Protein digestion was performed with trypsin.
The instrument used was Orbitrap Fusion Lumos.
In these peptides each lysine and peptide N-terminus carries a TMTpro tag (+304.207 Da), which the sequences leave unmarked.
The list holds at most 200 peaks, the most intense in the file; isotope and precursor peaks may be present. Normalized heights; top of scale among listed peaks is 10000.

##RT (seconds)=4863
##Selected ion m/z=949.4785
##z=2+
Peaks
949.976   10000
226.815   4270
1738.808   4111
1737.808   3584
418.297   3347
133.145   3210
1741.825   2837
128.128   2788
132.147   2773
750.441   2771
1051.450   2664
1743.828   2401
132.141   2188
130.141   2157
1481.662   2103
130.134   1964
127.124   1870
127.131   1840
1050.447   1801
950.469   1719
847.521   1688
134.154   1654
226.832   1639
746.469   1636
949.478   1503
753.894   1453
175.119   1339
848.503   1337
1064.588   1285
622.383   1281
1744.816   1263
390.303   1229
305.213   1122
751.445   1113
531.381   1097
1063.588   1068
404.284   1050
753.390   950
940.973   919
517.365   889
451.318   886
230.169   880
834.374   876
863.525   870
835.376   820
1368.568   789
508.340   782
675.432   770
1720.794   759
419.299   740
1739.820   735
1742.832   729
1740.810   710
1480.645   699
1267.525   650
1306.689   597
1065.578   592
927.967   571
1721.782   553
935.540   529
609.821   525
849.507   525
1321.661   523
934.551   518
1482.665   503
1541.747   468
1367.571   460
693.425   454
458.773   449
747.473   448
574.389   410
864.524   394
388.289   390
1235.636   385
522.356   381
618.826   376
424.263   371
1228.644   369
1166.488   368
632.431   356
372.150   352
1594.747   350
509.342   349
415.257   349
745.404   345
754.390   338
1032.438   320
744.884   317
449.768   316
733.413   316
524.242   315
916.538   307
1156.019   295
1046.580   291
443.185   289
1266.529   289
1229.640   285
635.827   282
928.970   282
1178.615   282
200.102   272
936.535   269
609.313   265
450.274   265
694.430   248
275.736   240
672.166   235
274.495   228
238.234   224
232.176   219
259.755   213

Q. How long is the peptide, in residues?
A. A total of 13 residues.

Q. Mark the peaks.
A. y1 = 175.12, y4 = 524.24, y6 = 834.37, y8 = 1050.45, y10 = 1266.53, y11 = 1367.57, y12 = 1480.65, b1 = 418.30, b2 = 531.38, b3 = 632.43, b5 = 848.50, b6 = 935.54, b7 = 1064.59, y8-H2O = 1032.44, b7-H2O = 1046.58, a1 = 390.30, precursor-NH3++ = 940.97, precursor++ = 949.48, whole tag = 305.21, tag reporter = 127.12, tag reporter = 127.13, tag reporter = 128.13, tag reporter = 130.13, tag reporter = 130.14, tag reporter = 132.14, tag reporter = 132.15, tag reporter = 133.15, tag reporter = 134.15, b1 13C = 419.30, y6 13C = 835.38, b5 13C = 849.51, b6 13C = 936.54

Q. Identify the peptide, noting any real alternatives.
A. ILTTDSEFYSFDR
Confidence: 99%

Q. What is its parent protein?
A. Aminotransferase class V domain-containing protein (Bd3055, Q6MIU3), residues 102 to 114.

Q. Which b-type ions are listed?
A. b1, b2, b3, b5, b6 and b7.

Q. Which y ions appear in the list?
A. y1, y4, y6, y8, y10, y11 and y12.

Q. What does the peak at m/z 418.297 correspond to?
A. The peak at m/z 418.297 is assigned to b1, which represents the first residue (I), charge 1+.